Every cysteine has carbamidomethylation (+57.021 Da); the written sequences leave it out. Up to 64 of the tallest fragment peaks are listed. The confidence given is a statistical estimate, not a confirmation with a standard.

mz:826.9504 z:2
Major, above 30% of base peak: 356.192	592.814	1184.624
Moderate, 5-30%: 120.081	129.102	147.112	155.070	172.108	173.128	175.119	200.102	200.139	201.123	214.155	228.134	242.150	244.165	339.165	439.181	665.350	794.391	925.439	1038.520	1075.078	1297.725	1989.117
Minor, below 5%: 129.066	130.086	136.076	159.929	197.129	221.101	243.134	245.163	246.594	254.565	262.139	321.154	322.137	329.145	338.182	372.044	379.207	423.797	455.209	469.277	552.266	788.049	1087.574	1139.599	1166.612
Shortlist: {"NLQIPPEDLIEMLK": "high"}
Precursor error: +0.5 ppm; Intensity explained: 59%; Protein: Secretogranin-2 (SCG2, P13521); Protein positions: 357-370; Measured neutral mass: 1651.886 Da; Residues whose order the peaks leave open: N1-L2, P6-L13
Marked peaks:
1184.624,y10
356.192,b3
592.814,y10^2
228.134,b2
200.139,a2
214.155,int. LQ-28
242.150,int. LQ
439.181,int. PPED
147.112,y1
665.350,int. PPEDLI
129.102,y1-18
339.165,b3-17
338.182,b3-18
1087.574,y9
552.266,int. PPEDL
1166.612,y10-18
469.277,b4
130.086,y1-17
243.134,int. IE

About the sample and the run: Sample organism: Homo sapiens. The sample was digested using trypsin. For these measurements the instrument was Q Exactive. Note that fragments of known charge are reported as if singly charged.